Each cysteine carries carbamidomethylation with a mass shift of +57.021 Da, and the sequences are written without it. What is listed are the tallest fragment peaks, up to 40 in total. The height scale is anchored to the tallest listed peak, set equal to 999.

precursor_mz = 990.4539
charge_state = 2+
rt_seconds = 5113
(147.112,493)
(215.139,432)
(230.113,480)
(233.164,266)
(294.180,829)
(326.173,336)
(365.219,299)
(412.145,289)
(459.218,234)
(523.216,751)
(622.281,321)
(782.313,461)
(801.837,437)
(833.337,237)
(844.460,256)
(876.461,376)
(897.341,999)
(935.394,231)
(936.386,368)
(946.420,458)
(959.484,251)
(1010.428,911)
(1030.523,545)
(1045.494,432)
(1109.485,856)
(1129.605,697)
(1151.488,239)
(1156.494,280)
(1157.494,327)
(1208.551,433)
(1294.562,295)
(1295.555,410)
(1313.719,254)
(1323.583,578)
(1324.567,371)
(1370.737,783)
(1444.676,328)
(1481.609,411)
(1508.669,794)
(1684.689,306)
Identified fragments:
147.112	y(1) +K
523.216	y(5)
622.281	y(6) +V
782.313	y(7) +C
897.341	y(8) +D
1010.428	y(9) +I
1109.485	y(10) +V
1208.551	y(11) +V
1323.583	y(12) +D
1508.669	y(15) +GGA
459.218	y(5)-CH4SO
833.337	y(8)-CH4SO
946.420	y(9)-CH4SO
1045.494	y(10)-CH4SO
1444.676	y(15)-CH4SO
326.173	b(3)-H2O
215.139	a(2)
230.113	int(TQ)
Peptide matches:
- EITQGGADVVIDCVGM[Oxidation]DGK, firm
Mods: oxidation on M16; Molecular formula: C80H134N22O32S2; Share of listed intensity explained: 53%; Cleavages seen: 10 of 18; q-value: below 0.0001; Protein match: Probable NAD alcohol dehydrogenase (BATR1942_01965, A0ABN3Z5W8); Taxon: Bacillus atrophaeus; Residues the ladder does not order: E1-Q4, G5-A7, G15-G18

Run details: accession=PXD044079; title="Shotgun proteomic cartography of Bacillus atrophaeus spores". Sampled organism(s): Bacillus atrophaeus ATCC 9372. Digestion protease: trypsin. Mass spectrometer used: Q Exactive HF.